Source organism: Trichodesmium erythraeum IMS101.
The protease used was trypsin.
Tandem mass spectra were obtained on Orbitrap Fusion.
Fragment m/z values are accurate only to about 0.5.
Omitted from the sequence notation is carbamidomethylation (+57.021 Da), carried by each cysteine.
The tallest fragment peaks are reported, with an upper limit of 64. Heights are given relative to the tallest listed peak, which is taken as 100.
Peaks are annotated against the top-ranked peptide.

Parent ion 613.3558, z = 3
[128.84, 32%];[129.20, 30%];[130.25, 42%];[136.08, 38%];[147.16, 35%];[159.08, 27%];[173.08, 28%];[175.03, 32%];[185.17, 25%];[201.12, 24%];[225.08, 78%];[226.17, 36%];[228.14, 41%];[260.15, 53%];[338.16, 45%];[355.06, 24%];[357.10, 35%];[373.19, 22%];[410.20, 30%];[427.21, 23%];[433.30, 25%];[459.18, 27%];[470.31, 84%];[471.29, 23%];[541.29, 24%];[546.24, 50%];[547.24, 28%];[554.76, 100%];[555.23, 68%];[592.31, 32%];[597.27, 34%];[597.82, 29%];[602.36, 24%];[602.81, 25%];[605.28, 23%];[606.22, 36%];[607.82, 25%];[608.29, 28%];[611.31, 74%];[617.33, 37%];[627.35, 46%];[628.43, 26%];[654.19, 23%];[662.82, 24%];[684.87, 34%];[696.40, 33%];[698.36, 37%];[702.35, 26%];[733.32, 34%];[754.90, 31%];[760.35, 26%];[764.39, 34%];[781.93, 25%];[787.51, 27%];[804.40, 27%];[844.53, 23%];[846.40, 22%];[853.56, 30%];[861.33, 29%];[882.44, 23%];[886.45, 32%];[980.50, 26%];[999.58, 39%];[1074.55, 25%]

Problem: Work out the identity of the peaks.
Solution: y(1) +K at 147.16, y(2) +I at 260.15, y(3) +I at 373.19, y(4) +P at 470.31, y(5) +F at 617.33, y(7) +NI at 844.53, y(9) +TE at 1074.55, y(10)^2 +H at 606.22, y(11)^2 +I at 662.82, b(4) at 427.21, b(6) +SI at 627.35, b(7) +H at 764.39, b(8)^2 +T at 433.30, b(10)^2 +EN at 554.76, b(11)^2 +I at 611.31, b(12)^2 +F at 684.87, b(13)^2 +P at 733.32, b(4)-NH3 at 410.20, b(11)-H2O^2 at 602.36, b(15)^2 or y(15)-H2O^2 at 846.40, y(4) isotope at 471.29

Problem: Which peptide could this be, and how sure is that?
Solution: KGQISIHTENIFPIIK
Confidence in the match: near certain
Could also be: n/a

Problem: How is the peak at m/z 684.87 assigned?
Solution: Identity of m/z 684.87: b(12)^2 - the first 12 residues (KGQISIHTENIF), charge 2+.

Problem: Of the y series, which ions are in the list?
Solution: y1, y2, y3, y4, y5, y7, y9, y10 and y11.

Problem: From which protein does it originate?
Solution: ATP-binding region, ATPase-like (Tery_4127, Q10X89), residues 7 to 22.

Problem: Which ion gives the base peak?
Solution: m/z 554.76 is b(10)^2: the first 10 residues (KGQISIHTEN), charge 2+.